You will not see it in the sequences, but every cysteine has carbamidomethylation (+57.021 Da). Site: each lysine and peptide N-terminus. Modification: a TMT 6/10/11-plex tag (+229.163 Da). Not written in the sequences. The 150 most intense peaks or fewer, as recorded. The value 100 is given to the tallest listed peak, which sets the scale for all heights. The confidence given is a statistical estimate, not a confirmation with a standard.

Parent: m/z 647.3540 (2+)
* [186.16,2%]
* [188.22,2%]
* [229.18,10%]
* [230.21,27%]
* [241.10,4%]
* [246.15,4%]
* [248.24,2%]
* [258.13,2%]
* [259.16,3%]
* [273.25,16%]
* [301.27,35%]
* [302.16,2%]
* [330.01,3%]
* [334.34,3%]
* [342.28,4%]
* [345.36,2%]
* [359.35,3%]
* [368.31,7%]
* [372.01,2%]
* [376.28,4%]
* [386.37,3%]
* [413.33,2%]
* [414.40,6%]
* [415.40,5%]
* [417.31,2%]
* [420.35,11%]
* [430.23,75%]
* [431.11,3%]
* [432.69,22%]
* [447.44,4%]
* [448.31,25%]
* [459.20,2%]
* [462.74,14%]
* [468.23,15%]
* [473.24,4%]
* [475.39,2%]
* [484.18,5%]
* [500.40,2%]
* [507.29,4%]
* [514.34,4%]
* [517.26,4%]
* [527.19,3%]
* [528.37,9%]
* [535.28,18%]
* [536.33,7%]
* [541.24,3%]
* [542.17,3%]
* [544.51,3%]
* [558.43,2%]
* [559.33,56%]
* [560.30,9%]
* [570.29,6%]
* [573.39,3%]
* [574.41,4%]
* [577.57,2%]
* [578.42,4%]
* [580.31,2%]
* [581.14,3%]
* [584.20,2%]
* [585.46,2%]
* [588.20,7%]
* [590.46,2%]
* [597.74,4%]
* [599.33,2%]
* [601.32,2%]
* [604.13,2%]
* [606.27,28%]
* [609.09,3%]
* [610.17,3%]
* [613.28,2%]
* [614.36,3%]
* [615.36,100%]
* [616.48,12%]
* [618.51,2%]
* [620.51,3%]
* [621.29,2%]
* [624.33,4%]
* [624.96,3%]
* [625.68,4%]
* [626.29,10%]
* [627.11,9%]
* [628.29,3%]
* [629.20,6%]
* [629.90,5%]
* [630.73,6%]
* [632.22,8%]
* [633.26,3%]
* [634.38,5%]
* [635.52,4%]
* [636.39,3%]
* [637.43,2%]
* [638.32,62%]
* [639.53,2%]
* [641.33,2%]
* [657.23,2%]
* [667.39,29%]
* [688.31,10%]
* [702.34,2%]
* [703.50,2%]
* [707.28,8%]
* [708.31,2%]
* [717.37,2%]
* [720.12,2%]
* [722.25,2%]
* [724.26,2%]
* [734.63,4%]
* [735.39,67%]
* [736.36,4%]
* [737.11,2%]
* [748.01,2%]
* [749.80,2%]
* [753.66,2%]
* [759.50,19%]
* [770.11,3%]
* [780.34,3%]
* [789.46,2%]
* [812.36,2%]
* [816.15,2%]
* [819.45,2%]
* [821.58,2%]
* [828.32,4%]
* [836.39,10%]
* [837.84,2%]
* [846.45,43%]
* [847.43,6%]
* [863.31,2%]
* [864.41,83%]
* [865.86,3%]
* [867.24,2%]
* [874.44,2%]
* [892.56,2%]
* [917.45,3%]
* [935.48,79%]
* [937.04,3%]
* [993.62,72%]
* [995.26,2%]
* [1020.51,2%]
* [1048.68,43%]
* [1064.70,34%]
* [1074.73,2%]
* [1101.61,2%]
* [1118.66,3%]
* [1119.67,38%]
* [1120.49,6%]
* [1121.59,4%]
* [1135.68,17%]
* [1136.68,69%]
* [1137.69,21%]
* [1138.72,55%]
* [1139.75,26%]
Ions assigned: 246.15 y2 +AR | 359.35 y3 +I | 559.33 y5 +EA | 688.31 y6 +E | 759.50 y7 +A | 846.45 y8 +S | 993.62 y9 +F | 301.27 b1 +A | 448.31 b2 +F | 535.28 b3 +S | 606.27 b4 +A | 735.39 b5 +E | 864.41 b6 +E | 935.48 b7 +A | 1048.68 b8 +I | 1119.67 b9 +A | 229.18 y2-NH3 | 517.26 b3-H2O | 917.45 b7-H2O | 1101.61 b9-H2O | 273.25 a1 | 420.35 a2 | 507.29 a3 | 578.42 a4 | 430.23 y4 or b2-H2O | 638.32 precursor-H2O^2 | 536.33 b3 isotope | 560.30 y5 isotope | 736.36 b5 isotope | 847.43 y8 isotope | 1120.49 b9 isotope
Putative peptide: AFSAEEAIAR 99%
Calculated monoisotopic mass: 1292.6928 Da
Backbone bonds with an ion: 9 of 9
From protein: Pyruvate, phosphate dikinase (PPDK, A0SNX6)
Location: 402-411
Species: Paratrimastix pyriformis
Measured neutral mass: 1292.693 Da
Cleavage: one end was not made by the enzyme
Order not shown by the fragments: none

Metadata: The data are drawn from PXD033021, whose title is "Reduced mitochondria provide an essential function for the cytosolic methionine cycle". Material from Paratrimastix pyriformis was analysed. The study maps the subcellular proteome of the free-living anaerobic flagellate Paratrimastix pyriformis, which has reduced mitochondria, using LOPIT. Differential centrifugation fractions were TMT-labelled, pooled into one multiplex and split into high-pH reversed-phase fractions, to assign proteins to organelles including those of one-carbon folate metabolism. Sample conditions: material: cells; tmt channels: differential centrifugation subcellular fractions (LOPIT). Digest: trypsin. Data were collected with CID fragmentation on Orbitrap Fusion. The fragment scans are low resolution (about ±0.5 m/z).